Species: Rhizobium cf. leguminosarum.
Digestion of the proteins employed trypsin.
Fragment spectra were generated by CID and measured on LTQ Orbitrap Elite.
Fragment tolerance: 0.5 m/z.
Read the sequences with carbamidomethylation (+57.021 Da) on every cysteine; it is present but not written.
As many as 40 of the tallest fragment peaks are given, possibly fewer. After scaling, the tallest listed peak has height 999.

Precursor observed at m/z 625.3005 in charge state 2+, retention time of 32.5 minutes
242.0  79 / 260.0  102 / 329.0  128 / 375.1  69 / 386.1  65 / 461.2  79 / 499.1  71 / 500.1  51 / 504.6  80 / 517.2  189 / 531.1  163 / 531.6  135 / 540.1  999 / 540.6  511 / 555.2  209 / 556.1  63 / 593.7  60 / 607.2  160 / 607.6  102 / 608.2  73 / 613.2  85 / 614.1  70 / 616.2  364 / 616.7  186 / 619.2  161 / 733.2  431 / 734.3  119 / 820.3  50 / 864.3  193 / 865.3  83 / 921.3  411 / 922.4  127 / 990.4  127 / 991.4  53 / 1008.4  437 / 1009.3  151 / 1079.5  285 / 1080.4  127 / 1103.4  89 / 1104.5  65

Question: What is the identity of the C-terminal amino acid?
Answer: K (lysine).

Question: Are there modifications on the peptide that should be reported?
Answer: The answer is yes: oxidation on M9.

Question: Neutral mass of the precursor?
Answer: 1248.586 Da, obtained as 2 × (m/z − 1.00728).

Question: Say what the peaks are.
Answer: [(260.0, "y2"), (375.1, "y3"), (619.2, "y5"), (733.2, "y6"), (864.3, "y7"), (921.3, "y8"), (461.2, "y8^2"), (1008.4, "y9"), (504.6, "y9^2"), (1079.5, "y10"), (540.1, "y10^2"), (242.0, "b3"), (329.0, "b4"), (386.1, "b5"), (517.2, "b6"), (990.4, "b10"), (1103.4, "b11"), (531.1, "y10-H2O^2"), (499.1, "b6-H2O"), (613.2, "b7-H2O"), (616.2, "precursor-H2O^2"), (734.3, "y6 13C"), (865.3, "y7 13C"), (922.4, "y8 13C"), (1009.3, "y9 13C"), (1080.4, "y10 13C"), (1104.5, "b11 13C")]

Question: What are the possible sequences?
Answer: AVASGMNPM[Oxidation]DLK
Estimated probability: 99%

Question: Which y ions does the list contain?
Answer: y2, y3, y5, y6, y7, y8, y9 and y10.

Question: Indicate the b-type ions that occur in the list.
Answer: b3, b4, b5, b6, b10 and b11.

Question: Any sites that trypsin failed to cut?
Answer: Count: 0.

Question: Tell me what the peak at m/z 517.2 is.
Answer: The ion at m/z 517.2 is b6, corresponding to the first 6 residues (AVASGM), charge 1+.